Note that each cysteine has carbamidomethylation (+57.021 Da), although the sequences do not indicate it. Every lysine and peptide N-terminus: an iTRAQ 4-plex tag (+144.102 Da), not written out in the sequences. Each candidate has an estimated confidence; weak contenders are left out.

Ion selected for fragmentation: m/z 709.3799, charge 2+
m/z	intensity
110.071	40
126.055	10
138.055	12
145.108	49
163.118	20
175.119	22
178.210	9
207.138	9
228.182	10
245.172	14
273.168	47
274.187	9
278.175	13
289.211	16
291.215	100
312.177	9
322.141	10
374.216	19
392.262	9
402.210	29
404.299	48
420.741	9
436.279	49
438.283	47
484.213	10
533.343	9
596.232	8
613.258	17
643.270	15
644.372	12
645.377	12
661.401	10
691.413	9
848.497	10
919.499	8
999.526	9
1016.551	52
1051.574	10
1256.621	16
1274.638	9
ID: QEPGSNQEIK
Confidence: high
PTMs: only the fixed ones
Monoisotopic mass: 1416.7452 Da
Mass error: +0.0 ppm
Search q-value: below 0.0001
Neutral mass: 1416.745 Da
Stretches of unproven order: G4-N6
Peaks accounted for: intact tag at 145.108; a1 at 245.172; b1 at 273.168; y1-NH3 at 274.187; y1 at 291.215; a2 at 374.216; b2 at 402.210; y2 at 404.299; internal-PGSNQ at 484.213; y3 at 533.343; internal-PGSNQE at 613.258; y4-NH3 at 644.372; y4 at 661.401; y7 at 919.499; y8-NH3 at 999.526; y8 at 1016.551

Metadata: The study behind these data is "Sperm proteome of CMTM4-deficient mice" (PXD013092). The specimen is from Mus musculus. The sample: material: sperm; itraq mix: Cmtm4 knockout and wild type. Proteins were subjected to digestion with trypsin. Instrument = Q Exactive.